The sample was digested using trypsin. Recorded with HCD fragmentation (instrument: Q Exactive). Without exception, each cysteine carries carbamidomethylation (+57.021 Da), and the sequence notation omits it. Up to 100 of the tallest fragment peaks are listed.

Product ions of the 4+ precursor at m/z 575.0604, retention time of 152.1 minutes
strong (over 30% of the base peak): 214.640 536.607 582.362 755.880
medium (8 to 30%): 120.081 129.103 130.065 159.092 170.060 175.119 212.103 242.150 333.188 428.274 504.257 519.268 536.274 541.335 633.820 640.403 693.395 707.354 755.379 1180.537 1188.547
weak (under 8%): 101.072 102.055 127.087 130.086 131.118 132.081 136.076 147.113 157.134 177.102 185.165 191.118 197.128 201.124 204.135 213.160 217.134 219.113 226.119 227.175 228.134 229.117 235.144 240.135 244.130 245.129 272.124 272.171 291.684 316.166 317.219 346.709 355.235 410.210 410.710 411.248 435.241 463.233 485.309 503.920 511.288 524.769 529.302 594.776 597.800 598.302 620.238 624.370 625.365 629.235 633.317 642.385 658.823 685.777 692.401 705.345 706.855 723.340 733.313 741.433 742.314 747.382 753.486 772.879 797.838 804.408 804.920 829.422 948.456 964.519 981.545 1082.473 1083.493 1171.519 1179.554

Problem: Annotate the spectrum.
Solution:
mz,ion
175.119,y1 +R
333.188,y3 +SA
519.268,y4 +W
705.345,y5 +W
1188.547,y9
594.776,y9^2+
658.823,y10^2+ +K
723.340,y11^2+ +E
772.879,y12^2+ +V
829.422,y13^2+ +I
541.335,b5
640.403,b6 +V
753.486,b7 +I
1171.519,y9-NH3
101.072,imm. Q
102.055,imm. E
159.092,imm. W

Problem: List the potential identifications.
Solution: KGEILVIVEKPEEQWWSAR (confident)

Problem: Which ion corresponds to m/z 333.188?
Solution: The m/z 333.188 peak is y3, meaning the last 3 residues (SAR), charge 1+.

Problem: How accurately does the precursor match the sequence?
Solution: The error is -3.9 ppm relative to the theoretical m/z of 575.0627.

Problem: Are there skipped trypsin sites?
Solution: 1 left uncut: after K1.